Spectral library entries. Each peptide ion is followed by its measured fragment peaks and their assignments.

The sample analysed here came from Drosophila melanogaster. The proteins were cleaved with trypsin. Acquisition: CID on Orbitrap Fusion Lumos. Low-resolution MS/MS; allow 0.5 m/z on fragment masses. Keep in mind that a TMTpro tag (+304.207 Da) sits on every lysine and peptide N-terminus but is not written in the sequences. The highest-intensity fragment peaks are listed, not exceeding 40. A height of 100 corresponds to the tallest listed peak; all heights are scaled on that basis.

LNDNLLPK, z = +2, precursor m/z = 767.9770
418.4; 6% [b1],
451.3; 12% [y1],
548.4; 100% [y2],
549.2; 6% [y2 13C],
560.3; 5%,
647.4; 27% [b3],
661.5; 17% [y3],
716.5; 7%,
723.6; 5%,
728.0; 7%,
737.2; 6%,
740.1; 6%,
740.8; 5%,
741.5; 5%,
743.7; 6%,
744.6; 5%,
745.8; 6%,
750.2; 15%,
753.6; 5%,
756.0; 36%,
757.0; 7%,
759.1; 57% [p-H2O++],
761.6; 9% [b4],
782.3; 5%,
821.7; 6%,
871.5; 5%,
873.8; 5%,
874.6; 30% [b5],
888.6; 15% [y5],
959.6; 7% [a6],
979.8; 5%,
986.8; 6% [y6-NH3],
987.6; 94% [b6],
988.6; 10% [b6 13C],
1117.7; 7% [y7],
1305.8; 8%,
1374.9; 29%,
1376.9; 10%,
1378.9; 20%,
1380.9; 13%
Probability correct: 0.99

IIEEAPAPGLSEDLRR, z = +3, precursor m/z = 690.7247
222.9; 5% [y3++],
321.3; 22%,
371.3; 8%,
418.3; 6% [b1],
499.3; 6%,
507.3; 6%,
513.4; 6%,
522.0; 17% [y9++],
525.2; 7%,
531.3; 6% [b2],
560.3; 7%,
590.2; 4%,
598.3; 6%,
606.2; 10% [y11++],
632.5; 5%,
641.6; 37% [y12++],
642.5; 8%,
647.4; 8%,
655.3; 13%,
658.4; 5%,
659.4; 8%,
660.5; 10% [b3],
661.4; 5% [b3 13C],
669.0; 5%,
673.4; 100%,
674.4; 12%,
682.1; 57%,
789.4; 22% [b4],
790.5; 8% [b4 13C],
827.6; 9%,
860.5; 10% [b5],
861.4; 8%,
949.3; 9%,
955.3; 15%,
956.2; 18%,
957.3; 17%,
958.2; 18%,
959.1; 7%,
1028.6; 8% [b7],
1029.6; 5% [b7 13C]
Probability correct: 0.99

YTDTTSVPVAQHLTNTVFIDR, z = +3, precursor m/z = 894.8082
469.4; 15%,
550.3; 11% [y4],
608.5; 12% [y10++],
684.4; 23% [b3],
781.1; 11%,
789.0; 12%,
797.5; 19%,
803.2; 47% [b12++],
806.2; 100% [y14++],
807.1; 16%,
859.7; 46% [b13++],
864.5; 15% [y7],
880.4; 12%,
883.3; 17%,
886.2; 12%,
955.4; 27% [b6-H2O],
956.5; 11% [b6-H2O 13C],
965.6; 47% [y8],
966.5; 30% [y8 13C],
973.5; 13% [b6],
1000.8; 13%,
1054.6; 52% [b7-H2O],
1055.6; 24% [b7-H2O 13C],
1058.3; 18% [b17-H2O++],
1072.6; 68% [b7],
1073.5; 26% [b7 13C],
1078.7; 37% [y9],
1079.6; 23% [y9 13C],
1140.9; 19% [b18++],
1197.8; 17%,
1215.7; 25% [y10],
1216.7; 23% [y10 13C],
1255.0; 42% [b20++],
1255.9; 12%,
1262.0; 22%,
1262.8; 12%,
1263.9; 20%,
1467.8; 14% [b11],
1610.9; 22% [y14],
1611.9; 28%
Probability correct: 0.99